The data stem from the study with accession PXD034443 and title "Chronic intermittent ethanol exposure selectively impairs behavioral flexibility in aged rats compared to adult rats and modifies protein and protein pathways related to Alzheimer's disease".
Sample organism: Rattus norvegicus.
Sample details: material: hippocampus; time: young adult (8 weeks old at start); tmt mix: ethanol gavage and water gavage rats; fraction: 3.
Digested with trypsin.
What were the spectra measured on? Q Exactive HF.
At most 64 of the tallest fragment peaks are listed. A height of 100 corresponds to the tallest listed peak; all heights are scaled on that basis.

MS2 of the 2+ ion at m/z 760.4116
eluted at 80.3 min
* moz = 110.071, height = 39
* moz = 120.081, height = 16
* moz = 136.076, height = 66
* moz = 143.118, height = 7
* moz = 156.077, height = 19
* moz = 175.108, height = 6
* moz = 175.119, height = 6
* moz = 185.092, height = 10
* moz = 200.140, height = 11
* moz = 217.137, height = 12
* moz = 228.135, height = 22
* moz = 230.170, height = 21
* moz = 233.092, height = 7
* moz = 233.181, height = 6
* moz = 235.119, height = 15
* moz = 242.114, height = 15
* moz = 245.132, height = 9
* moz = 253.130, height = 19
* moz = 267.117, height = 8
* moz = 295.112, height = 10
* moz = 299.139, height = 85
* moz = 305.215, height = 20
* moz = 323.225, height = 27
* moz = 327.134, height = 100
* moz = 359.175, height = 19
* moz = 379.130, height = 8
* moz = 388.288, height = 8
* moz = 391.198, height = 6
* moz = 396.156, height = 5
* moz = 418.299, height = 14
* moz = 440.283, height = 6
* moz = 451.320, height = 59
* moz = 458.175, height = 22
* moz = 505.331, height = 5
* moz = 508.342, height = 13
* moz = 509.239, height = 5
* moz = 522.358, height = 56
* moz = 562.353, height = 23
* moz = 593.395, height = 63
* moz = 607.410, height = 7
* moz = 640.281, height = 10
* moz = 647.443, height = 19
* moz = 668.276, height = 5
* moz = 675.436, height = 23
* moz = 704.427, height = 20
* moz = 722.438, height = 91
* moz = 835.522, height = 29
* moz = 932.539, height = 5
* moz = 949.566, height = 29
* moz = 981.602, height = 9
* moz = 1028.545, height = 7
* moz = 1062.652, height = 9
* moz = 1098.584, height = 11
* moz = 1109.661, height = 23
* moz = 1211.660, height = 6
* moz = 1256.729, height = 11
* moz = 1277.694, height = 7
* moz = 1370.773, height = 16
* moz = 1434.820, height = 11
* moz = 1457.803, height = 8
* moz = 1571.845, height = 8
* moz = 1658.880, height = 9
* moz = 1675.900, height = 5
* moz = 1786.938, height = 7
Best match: YYMLNIEAAK(tmtpro)
ID confidence: 99%
Lower-ranked matches: none
Mods: a TMTpro tag on K10
Matched intensity: 60%
Bond coverage: 8 of 9
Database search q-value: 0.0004
Residues the ladder does not order: none
Assignments: 136.076 = Y immonium, 200.140 = int. LN-CO, 217.137 = int. ML-CO, 228.135 = int. LN, 245.132 = int. ML, 267.117 = int. YM-CO, 295.112 = int. YM, 299.139 = a(2), 305.215 = cleaved tag, 327.134 = b(2), 359.175 = int. MLN, 451.320 = y(1), 458.175 = b(3), 505.331 = y(2)-NH3, 522.358 = y(2), 593.395 = y(3), 668.276 = b(5)-NH3, 704.427 = y(4)-H2O, 722.438 = y(4), 835.522 = y(5), 932.539 = y(6)-NH3, 949.566 = y(6), 1062.652 = y(7)